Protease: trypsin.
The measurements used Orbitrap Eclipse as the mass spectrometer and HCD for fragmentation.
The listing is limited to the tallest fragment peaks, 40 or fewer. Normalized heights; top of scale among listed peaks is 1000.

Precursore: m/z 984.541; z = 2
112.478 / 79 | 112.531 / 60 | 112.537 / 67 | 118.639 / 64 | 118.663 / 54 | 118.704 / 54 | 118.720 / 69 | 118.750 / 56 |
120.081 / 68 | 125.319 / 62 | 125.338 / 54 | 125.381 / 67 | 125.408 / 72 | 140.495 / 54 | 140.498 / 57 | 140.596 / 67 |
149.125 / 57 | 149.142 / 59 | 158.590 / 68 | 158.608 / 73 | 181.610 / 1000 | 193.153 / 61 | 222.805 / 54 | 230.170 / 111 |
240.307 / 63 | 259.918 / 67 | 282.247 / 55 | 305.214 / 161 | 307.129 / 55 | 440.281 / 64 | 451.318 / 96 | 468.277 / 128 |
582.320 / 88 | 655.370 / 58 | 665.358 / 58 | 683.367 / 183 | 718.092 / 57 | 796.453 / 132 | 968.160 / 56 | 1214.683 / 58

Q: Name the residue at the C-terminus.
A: That is lysine (K).

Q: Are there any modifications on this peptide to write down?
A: Yes; a TMTpro tag on the N-terminus and a TMTpro tag on K11.

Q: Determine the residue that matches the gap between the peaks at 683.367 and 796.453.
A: A gap of 113.086 fits leucine or isoleucine (L/I), residue mass 113.084.

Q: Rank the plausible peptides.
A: [+304.2071]-YNTILQMYGEK[+304.2071]
Posterior probability: 99%

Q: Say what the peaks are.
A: b3 683.367, intact tag 305.214, b4 796.453, b1 468.277, y1 451.318, b2 582.320, a1 440.281, b3-H2O 665.358, a3 655.370

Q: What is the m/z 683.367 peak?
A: m/z 683.367 corresponds to b3, i.e. the first 3 residues (YNT), charge 1+.

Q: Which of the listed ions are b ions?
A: b1, b2, b3 and b4.